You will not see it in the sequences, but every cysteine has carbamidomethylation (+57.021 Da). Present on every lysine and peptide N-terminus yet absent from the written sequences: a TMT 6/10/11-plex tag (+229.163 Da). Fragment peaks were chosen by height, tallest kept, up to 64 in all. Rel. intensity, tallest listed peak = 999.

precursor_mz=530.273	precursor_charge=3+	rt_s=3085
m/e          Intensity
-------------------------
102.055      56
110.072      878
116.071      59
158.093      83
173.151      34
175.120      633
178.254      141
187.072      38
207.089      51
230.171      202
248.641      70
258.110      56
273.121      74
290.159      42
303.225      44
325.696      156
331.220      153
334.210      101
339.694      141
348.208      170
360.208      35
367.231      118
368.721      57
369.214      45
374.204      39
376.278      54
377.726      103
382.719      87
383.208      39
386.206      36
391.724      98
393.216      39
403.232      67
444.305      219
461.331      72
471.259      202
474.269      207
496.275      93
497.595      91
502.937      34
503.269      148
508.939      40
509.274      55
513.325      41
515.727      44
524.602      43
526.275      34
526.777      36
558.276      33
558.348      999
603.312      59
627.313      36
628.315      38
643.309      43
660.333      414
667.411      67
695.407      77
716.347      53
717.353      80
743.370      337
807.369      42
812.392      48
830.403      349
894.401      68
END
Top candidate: TLNHSM[Oxidation]GEALDR
P(correct): 99%
Modified residues: oxidation on M6
Elemental formula: C62[13C]4H110N19[15N]O23S
Calculated monoisotopic mass: 1587.7878 Da
Matched intensity: 73%
Cleavages seen: 10 of 11
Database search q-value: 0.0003
Observed mass: 1587.797 Da
Order not fixed by the main ion series: L10-D11
Fragment assignments: 102.055 [immonium E], 110.072 [immonium H], 158.093 [y1-NH3], 175.120 [y1], 187.072 [internal GE], 230.171 [cleaved tag], 258.110 [internal GEA], 273.121 [y2-NH3], 303.225 [a1], 331.220 [b1], 339.694 [b4-NH3++], 348.208 [b4++], 382.719 [b5-H2O++], 383.208 [b5-NH3++], 386.206 [y3-NH3], 391.724 [b5++], 403.232 [y3], 444.305 [b2], 474.269 [y4], 508.939 [prec-CH4SO+++], 509.274 [prec-CH4SO+++ M+1], 524.602 [prec-NH3+++], 558.276 [b8++], 558.348 [b3], 603.312 [y5], 643.309 [y6-NH3], 660.333 [y6], 667.411 [a4], 695.407 [b4], 743.370 [y7-CH4SO], 807.369 [y7], 830.403 [y8-CH4SO], 894.401 [y8]

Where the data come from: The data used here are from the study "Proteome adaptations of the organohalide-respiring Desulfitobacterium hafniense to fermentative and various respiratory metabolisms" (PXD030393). The biological source of the sample is Desulfitobacterium hafniense DCB-2. Recorded for this sample: strain: DCB-2; material: cells; extract: OFF-Gel peptide fraction; fraction: 05. For digestion, trypsin was used. MS/MS on Orbitrap Fusion Lumos, fragmentation by HCD.